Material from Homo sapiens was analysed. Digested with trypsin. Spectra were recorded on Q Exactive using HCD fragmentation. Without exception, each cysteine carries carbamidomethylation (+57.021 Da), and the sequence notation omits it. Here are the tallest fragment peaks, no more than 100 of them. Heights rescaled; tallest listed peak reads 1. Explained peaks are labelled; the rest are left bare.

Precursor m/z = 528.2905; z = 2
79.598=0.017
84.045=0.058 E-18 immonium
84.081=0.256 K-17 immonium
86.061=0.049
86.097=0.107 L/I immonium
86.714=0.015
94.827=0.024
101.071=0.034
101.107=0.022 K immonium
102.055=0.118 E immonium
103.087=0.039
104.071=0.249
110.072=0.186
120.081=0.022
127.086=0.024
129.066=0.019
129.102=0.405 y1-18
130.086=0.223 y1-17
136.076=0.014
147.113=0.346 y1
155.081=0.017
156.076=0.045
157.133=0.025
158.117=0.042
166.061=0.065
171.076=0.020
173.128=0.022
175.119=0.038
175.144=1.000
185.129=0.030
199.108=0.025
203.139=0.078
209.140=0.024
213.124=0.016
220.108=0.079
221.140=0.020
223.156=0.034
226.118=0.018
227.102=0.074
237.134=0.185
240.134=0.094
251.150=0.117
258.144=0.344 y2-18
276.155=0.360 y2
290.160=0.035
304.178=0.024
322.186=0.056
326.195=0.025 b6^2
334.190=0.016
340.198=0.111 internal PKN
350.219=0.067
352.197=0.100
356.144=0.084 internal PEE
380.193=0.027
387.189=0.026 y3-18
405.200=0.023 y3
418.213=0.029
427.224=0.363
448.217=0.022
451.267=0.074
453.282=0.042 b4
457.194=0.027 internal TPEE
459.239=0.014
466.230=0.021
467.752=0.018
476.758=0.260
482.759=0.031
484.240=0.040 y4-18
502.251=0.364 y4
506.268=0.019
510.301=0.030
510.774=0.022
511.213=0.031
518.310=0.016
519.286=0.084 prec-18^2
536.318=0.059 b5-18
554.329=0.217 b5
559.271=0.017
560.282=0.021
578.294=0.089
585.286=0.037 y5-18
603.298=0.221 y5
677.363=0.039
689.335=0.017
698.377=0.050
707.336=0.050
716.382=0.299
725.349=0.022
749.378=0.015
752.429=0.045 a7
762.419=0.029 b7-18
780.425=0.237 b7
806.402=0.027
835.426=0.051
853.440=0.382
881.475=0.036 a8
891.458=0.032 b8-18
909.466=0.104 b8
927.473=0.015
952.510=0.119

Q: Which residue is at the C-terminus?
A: Lysine [K].

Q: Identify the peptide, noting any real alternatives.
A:
- LPKNTPEEK, 99%

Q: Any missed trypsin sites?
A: 1 in total, after K3.

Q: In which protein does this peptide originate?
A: Formimidoyltransferase-cyclodeaminase (FTCD, O95954), residues 425 to 433.